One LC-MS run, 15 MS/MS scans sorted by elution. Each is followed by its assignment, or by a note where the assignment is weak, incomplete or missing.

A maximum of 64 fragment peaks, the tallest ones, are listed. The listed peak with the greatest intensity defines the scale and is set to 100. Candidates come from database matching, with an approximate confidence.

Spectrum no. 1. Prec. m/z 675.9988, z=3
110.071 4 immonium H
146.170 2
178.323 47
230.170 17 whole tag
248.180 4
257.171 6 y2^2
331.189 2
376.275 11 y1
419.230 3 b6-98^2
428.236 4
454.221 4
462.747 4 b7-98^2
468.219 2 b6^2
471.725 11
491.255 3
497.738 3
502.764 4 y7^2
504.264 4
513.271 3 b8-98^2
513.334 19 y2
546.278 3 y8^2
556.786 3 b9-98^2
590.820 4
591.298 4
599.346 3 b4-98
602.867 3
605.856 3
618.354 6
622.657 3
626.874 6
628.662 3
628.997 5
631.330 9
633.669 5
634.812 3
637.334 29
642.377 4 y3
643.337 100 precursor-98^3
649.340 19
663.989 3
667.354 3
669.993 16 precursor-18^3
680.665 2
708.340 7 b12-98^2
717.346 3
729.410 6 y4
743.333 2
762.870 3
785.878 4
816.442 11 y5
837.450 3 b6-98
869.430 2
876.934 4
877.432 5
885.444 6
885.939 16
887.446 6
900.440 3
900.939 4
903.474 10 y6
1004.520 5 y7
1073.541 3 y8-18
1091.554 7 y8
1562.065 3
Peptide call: [+229.1629]-SRGS[+79.9663]THSTSSSEHK[+229.1629] (0.50); alternatively [+229.1629]-S[+79.9663]RGSTHSTSSSEHK[+229.1629] (0.35); alternatively [+229.1629]-SRGST[+79.9663]HSTSSSEHK[+229.1629] (0.10)
Positional isomers that this scan does not fully resolve.

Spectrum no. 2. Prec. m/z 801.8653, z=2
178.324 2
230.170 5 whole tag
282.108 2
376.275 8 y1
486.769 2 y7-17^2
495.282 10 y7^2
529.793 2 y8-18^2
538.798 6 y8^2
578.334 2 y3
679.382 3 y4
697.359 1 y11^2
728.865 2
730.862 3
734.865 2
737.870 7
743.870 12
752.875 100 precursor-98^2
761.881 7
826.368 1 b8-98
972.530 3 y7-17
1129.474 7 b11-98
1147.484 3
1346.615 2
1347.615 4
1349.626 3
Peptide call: [+42.0106]-S[+79.9663]STESPGRTSDK[+229.1629] (0.80); alternatively [+42.0106]-SSTES[+79.9663]PGRTSDK[+229.1629] (0.10)
Positional isomers that this scan does not fully resolve.

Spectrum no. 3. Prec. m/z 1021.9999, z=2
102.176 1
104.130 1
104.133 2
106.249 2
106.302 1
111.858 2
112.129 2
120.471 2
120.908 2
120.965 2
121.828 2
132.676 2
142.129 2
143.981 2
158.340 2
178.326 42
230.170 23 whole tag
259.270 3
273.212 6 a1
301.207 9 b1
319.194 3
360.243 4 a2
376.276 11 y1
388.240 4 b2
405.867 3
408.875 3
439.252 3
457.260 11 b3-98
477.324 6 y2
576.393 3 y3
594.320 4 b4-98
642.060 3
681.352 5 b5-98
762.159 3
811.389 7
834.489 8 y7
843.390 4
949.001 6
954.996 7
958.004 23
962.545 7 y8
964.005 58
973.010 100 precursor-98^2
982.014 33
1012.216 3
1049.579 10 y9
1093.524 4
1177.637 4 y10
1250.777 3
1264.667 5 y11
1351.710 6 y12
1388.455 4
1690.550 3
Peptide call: [+229.1629]-ASS[+79.9663]HSSQSQGGGSVTK[+229.1629] (0.95)

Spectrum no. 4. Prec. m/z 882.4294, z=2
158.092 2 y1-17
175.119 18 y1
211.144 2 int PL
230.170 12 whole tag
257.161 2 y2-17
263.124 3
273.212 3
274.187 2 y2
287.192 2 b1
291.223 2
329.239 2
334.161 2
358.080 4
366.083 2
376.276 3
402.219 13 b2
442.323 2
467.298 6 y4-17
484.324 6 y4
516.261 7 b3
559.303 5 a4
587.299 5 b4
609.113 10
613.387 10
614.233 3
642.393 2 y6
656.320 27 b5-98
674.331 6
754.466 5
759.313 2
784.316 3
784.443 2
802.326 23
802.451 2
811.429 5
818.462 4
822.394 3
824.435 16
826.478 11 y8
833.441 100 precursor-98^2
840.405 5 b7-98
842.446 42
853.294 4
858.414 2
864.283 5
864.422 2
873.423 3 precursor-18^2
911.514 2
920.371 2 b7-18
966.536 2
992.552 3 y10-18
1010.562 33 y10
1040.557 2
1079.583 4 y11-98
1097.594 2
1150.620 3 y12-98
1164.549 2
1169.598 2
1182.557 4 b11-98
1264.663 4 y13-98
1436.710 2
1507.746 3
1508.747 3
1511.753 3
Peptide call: [+229.1629]-GDNAS[+79.9663]PSPSGTPLVR (0.85); alternatively [+229.1629]-GDNASPS[+79.9663]PSGTPLVR (0.10)
Positional isomers that this scan does not fully resolve.

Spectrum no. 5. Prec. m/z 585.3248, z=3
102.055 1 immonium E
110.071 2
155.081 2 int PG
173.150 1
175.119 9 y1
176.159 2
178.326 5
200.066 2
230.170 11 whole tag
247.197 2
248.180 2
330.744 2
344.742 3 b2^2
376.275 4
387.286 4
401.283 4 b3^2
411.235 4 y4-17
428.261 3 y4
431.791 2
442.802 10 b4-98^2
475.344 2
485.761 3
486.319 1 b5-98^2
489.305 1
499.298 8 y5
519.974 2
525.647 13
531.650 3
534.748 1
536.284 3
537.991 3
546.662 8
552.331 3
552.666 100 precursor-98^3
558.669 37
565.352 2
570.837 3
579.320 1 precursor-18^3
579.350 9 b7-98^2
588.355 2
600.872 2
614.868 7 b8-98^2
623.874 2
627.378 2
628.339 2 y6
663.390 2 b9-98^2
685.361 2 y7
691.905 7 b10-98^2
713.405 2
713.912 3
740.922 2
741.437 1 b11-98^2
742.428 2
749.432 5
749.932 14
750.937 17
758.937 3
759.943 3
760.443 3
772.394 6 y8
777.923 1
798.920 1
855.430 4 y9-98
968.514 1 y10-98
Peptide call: [+229.1629]-TK[+229.1629]LT[+79.9663]SGEAPGVR (0.98)

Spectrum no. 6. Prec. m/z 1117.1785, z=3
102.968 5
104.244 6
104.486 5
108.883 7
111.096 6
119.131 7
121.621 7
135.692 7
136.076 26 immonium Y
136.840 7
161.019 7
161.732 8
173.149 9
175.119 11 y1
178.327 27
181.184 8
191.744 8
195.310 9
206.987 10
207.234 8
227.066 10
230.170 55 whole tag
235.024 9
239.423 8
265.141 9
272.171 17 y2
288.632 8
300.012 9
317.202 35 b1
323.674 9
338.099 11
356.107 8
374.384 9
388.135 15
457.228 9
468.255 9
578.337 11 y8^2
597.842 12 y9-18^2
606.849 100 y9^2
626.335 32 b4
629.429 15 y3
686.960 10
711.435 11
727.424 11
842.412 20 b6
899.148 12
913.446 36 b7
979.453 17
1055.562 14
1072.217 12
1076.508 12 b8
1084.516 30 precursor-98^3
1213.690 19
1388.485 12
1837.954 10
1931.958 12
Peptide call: [+229.1629]-SPPDSEAYYGETDS[+79.9663]DVDGPATQEK[+229.1629]PR (0.40); alternatively [+229.1629]-SPPDSEAYYGET[+79.9663]DSDVDGPATQEK[+229.1629]PR (0.20); alternatively [+229.1629]-SPPDSEAYY[+79.9663]GETDSDVDGPATQEK[+229.1629]PR (0.20); alternatively another sequence or form (0.20)
Positional isomers that this scan does not fully resolve.

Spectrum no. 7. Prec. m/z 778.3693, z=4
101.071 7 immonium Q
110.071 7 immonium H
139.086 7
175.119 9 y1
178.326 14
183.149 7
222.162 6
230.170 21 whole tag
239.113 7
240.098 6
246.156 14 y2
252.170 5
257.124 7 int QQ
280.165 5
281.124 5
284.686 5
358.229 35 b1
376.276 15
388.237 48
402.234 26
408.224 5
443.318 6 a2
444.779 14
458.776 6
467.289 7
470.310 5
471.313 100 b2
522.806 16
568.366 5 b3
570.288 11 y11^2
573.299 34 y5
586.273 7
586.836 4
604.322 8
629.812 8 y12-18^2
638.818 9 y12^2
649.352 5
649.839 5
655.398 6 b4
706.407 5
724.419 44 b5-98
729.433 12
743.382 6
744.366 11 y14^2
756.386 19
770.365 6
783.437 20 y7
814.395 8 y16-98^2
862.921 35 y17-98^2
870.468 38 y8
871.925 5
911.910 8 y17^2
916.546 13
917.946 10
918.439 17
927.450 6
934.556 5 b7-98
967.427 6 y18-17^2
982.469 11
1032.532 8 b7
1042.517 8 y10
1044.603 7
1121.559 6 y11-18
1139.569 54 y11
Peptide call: [+229.1629]-QIPSS[+79.9663]PLQQPAS[+79.9663]PNHPGDSPLPTEAR (0.98)

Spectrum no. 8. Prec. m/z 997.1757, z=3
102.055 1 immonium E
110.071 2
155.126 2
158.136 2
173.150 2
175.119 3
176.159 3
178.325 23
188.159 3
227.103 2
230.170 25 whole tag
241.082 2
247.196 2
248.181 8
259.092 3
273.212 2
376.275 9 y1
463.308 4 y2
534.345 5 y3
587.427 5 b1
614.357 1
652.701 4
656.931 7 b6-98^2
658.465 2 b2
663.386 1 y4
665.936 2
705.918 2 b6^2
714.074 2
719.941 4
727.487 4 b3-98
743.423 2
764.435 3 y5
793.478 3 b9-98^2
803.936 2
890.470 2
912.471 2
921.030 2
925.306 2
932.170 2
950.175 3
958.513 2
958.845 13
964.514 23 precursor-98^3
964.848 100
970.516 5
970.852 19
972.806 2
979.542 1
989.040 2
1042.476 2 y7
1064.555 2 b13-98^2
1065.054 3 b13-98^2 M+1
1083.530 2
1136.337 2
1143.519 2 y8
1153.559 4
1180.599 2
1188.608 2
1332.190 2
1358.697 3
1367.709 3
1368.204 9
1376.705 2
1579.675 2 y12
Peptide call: [+229.1629]-K[+229.1629]AS[+79.9663]LK[+229.1629]DSGEYTC[+45.9877]ETEASK[+229.1629] (0.99)

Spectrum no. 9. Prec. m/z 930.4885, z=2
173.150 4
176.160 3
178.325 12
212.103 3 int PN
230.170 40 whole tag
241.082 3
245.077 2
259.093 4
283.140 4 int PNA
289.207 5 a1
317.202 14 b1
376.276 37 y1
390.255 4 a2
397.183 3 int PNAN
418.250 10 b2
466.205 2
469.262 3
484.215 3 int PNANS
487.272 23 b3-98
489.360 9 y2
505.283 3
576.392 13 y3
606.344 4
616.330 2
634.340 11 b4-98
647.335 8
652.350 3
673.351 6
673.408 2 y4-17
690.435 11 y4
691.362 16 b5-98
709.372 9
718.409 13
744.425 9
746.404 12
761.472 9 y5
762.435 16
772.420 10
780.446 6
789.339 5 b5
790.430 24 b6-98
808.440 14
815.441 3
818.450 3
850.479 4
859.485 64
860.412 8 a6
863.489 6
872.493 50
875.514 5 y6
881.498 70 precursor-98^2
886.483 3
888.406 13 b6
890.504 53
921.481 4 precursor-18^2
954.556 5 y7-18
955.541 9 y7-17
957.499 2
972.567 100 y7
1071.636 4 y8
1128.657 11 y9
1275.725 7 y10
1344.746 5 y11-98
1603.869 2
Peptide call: [+229.1629]-STS[+79.9663]FGVPNANSIK[+229.1629] (0.99)

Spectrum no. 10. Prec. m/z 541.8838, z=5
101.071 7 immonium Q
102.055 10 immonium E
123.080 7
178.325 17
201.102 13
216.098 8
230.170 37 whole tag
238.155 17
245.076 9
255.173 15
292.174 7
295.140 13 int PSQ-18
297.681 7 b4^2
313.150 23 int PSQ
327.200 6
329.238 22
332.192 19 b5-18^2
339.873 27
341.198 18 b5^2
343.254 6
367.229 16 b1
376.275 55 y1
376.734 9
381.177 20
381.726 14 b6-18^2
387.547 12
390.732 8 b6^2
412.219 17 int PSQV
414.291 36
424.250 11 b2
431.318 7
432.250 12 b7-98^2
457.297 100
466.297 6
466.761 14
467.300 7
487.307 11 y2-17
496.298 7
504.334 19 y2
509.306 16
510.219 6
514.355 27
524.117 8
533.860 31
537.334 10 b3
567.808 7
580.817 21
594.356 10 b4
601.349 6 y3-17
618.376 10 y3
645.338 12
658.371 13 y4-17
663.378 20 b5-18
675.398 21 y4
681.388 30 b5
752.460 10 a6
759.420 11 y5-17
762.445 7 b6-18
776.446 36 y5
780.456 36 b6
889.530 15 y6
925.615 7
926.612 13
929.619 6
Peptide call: [+229.1629]-HGIGSVT[+79.9663]SIDEPSQVITGNQK[+229.1629] (0.60); alternatively [+229.1629]-HGIGSVTS[+79.9663]IDEPSQVITGNQK[+229.1629] (0.25); alternatively [+229.1629]-HGIGSVTSIDEPS[+79.9663]QVITGNQK[+229.1629] (0.10)
Positional isomers that this scan does not fully resolve.

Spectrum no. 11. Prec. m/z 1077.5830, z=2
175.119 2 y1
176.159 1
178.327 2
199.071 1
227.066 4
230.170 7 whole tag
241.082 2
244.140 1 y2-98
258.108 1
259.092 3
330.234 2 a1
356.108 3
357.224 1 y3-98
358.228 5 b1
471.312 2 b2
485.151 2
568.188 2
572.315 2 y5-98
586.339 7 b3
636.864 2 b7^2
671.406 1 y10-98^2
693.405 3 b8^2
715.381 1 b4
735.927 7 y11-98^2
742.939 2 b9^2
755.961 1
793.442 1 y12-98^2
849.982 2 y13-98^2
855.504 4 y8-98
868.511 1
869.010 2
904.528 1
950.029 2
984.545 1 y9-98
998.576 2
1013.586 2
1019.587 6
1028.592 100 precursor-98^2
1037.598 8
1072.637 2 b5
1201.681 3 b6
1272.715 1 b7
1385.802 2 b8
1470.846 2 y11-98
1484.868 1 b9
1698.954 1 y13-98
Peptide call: [+229.1629]-QLDEK[+229.1629]EALVSQLS[+79.9663]R (0.95)

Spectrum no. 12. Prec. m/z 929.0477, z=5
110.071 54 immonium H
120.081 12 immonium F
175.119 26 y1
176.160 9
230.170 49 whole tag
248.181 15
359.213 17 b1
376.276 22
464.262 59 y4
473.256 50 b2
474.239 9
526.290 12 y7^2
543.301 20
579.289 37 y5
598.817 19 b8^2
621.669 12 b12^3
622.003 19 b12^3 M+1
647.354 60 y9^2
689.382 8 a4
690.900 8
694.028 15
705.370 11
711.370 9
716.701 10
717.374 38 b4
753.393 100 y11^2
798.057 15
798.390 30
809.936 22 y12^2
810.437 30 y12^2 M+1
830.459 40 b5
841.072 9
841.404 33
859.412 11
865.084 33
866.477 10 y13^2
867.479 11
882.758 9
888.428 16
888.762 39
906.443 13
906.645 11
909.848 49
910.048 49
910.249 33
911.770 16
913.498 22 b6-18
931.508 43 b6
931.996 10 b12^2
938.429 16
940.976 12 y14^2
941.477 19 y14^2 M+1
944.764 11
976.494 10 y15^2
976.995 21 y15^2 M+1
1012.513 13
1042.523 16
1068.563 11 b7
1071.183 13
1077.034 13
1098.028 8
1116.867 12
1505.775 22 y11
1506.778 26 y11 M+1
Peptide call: [+229.1629]-ENPFLTHQHGK[+229.1629]DS[+79.9663]ESEDEAAC[+45.9877]LLPDLEK[+229.1629]DDFAAR (0.50); alternatively [+229.1629]-ENPFLTHQHGK[+229.1629]DSES[+79.9663]EDEAAC[+45.9877]LLPDLEK[+229.1629]DDFAAR (0.50)
Positional isomers that this scan does not fully resolve.

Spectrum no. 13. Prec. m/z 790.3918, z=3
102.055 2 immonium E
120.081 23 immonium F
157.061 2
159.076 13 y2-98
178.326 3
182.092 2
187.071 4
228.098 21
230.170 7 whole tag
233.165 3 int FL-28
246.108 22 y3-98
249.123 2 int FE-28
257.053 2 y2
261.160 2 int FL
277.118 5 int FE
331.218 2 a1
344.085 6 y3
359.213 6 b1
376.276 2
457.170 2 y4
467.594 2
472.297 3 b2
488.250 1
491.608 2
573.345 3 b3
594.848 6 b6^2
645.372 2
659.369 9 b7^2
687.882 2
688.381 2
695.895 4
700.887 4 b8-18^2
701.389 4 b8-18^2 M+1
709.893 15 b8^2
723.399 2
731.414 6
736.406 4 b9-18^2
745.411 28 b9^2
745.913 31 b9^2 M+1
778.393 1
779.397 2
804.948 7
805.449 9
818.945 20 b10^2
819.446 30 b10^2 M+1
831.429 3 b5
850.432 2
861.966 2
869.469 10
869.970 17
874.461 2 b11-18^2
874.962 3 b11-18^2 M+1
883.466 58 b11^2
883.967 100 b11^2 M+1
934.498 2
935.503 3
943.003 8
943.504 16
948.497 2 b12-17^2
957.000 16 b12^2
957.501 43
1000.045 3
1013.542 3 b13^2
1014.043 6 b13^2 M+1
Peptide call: [+229.1629]-ELTEEK[+229.1629]ETAFEFLSS[+79.9663]A (0.95)

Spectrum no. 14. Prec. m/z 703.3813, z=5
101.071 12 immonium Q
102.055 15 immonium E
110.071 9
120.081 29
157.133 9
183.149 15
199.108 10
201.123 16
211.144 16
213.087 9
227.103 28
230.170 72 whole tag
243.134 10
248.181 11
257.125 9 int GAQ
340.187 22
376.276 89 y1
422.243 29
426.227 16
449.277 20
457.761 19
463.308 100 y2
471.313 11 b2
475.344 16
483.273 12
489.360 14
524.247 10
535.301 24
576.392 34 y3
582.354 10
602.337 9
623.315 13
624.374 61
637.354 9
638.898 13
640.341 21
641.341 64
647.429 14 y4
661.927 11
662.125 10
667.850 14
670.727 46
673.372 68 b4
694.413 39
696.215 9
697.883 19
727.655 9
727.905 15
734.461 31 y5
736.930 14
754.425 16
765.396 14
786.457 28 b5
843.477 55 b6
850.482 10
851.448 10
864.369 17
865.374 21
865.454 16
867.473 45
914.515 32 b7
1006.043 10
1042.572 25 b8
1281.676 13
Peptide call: [+229.1629]-QLSDLGAQLESSIS[+79.9663]PSDK[+229.1629]AEAISALSK[+229.1629] (0.45); alternatively [+229.1629]-QLSDLGAQLES[+79.9663]SISPSDK[+229.1629]AEAISALSK[+229.1629] (0.15); alternatively [+229.1629]-QLSDLGAQLESS[+79.9663]ISPSDK[+229.1629]AEAISALSK[+229.1629] (0.15); alternatively [+229.1629]-QLSDLGAQLESSISPS[+79.9663]DK[+229.1629]AEAISALSK[+229.1629] (0.10)
Positional isomers that this scan does not fully resolve.

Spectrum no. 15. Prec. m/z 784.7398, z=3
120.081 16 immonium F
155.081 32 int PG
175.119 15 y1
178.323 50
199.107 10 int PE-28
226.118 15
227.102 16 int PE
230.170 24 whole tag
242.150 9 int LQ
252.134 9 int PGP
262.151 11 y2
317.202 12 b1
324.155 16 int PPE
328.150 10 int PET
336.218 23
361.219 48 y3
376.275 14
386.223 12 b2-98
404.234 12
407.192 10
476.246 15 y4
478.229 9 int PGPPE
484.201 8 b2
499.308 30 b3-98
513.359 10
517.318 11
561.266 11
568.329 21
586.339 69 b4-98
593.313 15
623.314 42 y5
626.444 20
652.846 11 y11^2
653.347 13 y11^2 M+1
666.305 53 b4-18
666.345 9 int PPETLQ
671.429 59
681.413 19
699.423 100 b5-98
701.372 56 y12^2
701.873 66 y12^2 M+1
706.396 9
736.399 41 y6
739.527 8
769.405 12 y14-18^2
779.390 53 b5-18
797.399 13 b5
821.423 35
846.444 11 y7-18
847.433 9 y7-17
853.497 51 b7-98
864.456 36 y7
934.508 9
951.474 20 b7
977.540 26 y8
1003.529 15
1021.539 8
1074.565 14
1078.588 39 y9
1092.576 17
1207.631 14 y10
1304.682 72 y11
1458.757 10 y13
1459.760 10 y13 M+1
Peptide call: [+229.1629]-SS[+79.9663]ISIPGPPETLQIFDVSR (0.85); alternatively [+229.1629]-SSIS[+79.9663]IPGPPETLQIFDVSR (0.10)
Positional isomers that this scan does not fully resolve.

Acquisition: Taxon: Mus musculus. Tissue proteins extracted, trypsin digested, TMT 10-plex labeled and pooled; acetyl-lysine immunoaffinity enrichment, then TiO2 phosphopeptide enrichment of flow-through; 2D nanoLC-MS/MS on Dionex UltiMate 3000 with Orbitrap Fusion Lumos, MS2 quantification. Recorded for this sample: strain: C57BL/6J; material: quadriceps muscle; extract: TiO2 phosphopeptide enrichment (acetyl-lysine flow-through); sex: male; mixed groups: young, aged, aged + Corylin, pooled reference. Cleavage enzyme: trypsin. The data come from Orbitrap Fusion Lumos.